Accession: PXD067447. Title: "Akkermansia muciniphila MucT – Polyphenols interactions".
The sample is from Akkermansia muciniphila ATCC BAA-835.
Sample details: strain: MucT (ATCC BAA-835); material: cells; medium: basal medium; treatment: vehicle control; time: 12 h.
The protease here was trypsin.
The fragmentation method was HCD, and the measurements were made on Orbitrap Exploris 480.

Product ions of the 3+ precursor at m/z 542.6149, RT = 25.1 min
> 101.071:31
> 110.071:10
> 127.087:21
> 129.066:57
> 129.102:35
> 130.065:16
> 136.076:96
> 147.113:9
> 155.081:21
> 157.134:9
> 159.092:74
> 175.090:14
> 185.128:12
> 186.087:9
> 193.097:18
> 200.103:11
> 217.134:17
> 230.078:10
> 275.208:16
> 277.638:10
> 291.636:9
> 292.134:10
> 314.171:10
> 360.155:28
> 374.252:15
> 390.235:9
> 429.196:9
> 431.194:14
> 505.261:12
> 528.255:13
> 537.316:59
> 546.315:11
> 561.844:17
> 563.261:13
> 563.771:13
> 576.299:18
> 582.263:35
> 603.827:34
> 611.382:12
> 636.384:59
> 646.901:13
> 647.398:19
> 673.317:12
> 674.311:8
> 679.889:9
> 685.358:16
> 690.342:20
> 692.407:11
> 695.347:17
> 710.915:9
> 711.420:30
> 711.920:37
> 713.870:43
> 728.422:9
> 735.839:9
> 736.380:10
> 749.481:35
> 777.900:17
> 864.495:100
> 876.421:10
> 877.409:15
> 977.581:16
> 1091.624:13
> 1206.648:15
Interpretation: AGAGYDNIDIVYARK, probability 99%
PTMs: none | Chemical formula: C72H112N20O23 | Calculated mass: 1624.8209 Da | Mass error: +1.2 ppm | Matched intensity: 47% | Bonds covered: 12 of 14 | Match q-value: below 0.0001 | Protein's organism: Akkermansia muciniphila | Observed mass: 1624.823 Da | Residues whose order the peaks leave open: D9-I10, A13-R14
Peak labels: 101.071: a2, 129.066: b2, 129.102: y1-H2O, 136.076: Y immonium, 147.113: y1, 186.087: internal-GAG, 200.103: b3, 230.078: internal-DN, 374.252: y3, 537.316: y4, 546.315: y9^2+, 603.827: y10^2+, 636.384: y5, 685.358: y11^2+, 713.870: y12^2+, 777.900: y14^2+, 864.495: y7, 977.581: y8, 1091.624: y9, 1206.648: y10
Probably co-isolated: NKDSHIPFDAYWNADDKK/4 at m/z 541.75, with 275.208: y2, 390.235: y3, 505.261: y4, 576.299: y5, 582.263: b5, 690.342: y6, 695.347: b6, 876.421: y7